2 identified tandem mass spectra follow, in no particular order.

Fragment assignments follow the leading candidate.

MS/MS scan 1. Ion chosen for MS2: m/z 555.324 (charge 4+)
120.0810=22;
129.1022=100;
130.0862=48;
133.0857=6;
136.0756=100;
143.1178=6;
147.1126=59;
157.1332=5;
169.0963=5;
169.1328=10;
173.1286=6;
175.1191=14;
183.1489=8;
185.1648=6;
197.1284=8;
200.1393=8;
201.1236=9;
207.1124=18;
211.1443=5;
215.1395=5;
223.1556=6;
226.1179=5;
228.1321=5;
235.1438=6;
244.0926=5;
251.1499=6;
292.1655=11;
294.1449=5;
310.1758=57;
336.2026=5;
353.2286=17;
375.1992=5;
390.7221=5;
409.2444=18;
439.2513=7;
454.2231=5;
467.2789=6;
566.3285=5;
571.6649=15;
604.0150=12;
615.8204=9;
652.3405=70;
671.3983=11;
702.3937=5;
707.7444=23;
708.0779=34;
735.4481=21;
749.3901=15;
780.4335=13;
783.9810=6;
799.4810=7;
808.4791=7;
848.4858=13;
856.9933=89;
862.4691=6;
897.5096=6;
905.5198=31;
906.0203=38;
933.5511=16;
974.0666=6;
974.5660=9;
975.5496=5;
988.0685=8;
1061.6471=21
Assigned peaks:
147.11 y1 +K
310.18 y2 +Y
409.24 y3 +V
862.47 y7
975.55 y8 +L
566.33 y9 2+ +R
671.40 y11 2+ +PL
735.45 y12 2+ +K
707.74 y18 3+
749.39 b7
375.20 b7 2+
439.25 b8 2+ +K
783.98 b14 2+
905.52 b16 2+ +QD
604.02 b16 3+
129.10 y1-H2O
130.09 y1-NH3
292.17 y2-H2O
169.13 internal PV-CO
183.15 internal PL-CO
197.13 internal PV
211.14 internal PL
244.09 internal QD
353.23 internal PVR
652.34 internal PVRPSD
136.08 immonium Y
708.08 y18 3+ isotope
906.02 b16 2+ isotope
Hits:
1. PPVRPSDKPLRLPLQDVYK	very strong

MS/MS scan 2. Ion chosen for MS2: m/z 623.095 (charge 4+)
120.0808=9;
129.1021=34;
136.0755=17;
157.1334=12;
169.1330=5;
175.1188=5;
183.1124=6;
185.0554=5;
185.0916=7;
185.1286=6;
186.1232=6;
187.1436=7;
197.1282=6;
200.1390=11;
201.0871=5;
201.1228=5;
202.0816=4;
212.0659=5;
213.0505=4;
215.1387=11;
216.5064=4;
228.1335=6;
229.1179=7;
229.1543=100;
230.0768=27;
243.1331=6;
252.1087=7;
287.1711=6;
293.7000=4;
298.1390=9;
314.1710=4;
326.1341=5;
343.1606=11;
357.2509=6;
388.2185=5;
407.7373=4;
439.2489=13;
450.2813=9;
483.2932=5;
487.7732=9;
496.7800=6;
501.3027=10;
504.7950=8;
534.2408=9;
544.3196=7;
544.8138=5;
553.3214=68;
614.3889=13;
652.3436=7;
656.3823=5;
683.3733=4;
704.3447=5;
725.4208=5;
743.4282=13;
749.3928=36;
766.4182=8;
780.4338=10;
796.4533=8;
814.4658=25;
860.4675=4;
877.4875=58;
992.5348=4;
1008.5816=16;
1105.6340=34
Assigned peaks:
229.15 y2 +PL
357.25 y3 +K
1008.58 y9
504.80 y9 2+
1105.63 y10 +P
553.32 y10 2+
287.17 b3 +TGK
388.22 b4 +T
501.30 b5 +L
614.39 b6 +L
743.43 b7 +E
814.47 b8 +A
407.74 b8 2+
544.32 y10-H2O 2+
544.81 y10-NH3 2+
483.29 b5-H2O
725.42 b7-H2O
796.45 b8-H2O
157.13 internal AI-CO
169.13 internal PV-CO
185.09 internal PS
185.13 internal AI
186.12 internal GK
187.14 internal TL-CO
197.13 internal PV
200.14 internal NI-CO
201.09 internal EA
201.12 internal ID-CO
202.08 internal DN-CO
215.14 internal TL
228.13 internal NI
229.12 internal ID
230.08 internal DN
243.13 internal LE
314.17 internal LEA
343.16 internal IDN
450.28 internal PPVR
652.34 internal PVRPSD
Hits:
1. TGKTLLEAIDNIDPPVRPSDKPL	strong

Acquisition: Proteins were cut into peptides with trypsin. Instrument: Q Exactive; fragmentation: HCD.